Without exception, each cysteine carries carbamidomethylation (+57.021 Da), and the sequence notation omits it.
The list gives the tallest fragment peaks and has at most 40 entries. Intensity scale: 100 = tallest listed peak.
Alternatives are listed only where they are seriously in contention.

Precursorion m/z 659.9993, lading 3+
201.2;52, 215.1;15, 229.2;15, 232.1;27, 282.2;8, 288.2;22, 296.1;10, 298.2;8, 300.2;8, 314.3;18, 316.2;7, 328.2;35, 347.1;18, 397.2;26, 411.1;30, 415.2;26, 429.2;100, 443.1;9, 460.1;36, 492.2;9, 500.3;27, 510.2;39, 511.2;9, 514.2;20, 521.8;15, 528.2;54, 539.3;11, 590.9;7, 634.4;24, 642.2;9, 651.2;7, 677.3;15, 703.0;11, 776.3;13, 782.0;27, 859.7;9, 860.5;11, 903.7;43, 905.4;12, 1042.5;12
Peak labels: 528.2 (b11-H2O++); 903.7 (y16++); 460.1 (b10-H2O++ or b10-NH3++); 232.1 (a3+); 782.0 (y13++); 634.4 (y10++); 288.2 (y2+); 514.2 (y4+); 521.8 (y8++ or y13+++); 677.3 (y5+); 776.3 (y6+); 1042.5 (y8+); 905.4 (y7+); 703.0 (y11++); 859.7 (y15++); 642.2 (b13-H2O++); 651.2 (b13++)
Possible sequences:
  ATSGVSAHPQHEVYPEIR	99%
PTMs: none; Calculated monoisotopic mass: 1976.9704 Da; Precursor mass error: +2.8 ppm; Explained intensity: 42%; Backbone bonds with an ion: 11 of 17; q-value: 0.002; Source protein: Transcriptional regulatory protein DegU (degU, P13800); Location: 143-160; Precursor neutral mass: 1976.976 Da; Order not fixed by the main ion series: A1-T2, G4-V5, S6-A7, P9-Q10, P15-E16, I17-R18

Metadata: The sample derives from Bacillus subtilis subsp. subtilis NCIB 3610 = ATCC 6051 = DSM 10. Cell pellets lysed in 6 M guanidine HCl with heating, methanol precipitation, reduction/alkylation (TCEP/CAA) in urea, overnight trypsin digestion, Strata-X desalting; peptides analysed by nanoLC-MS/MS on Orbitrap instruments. Sample conditions: strain: NCIB 3610; material: pellicle biofilm cells; time: 32 h. The protease here was trypsin. Ion dissociation was performed by HCD. MS2 resolution: low (0.5 m/z tolerance).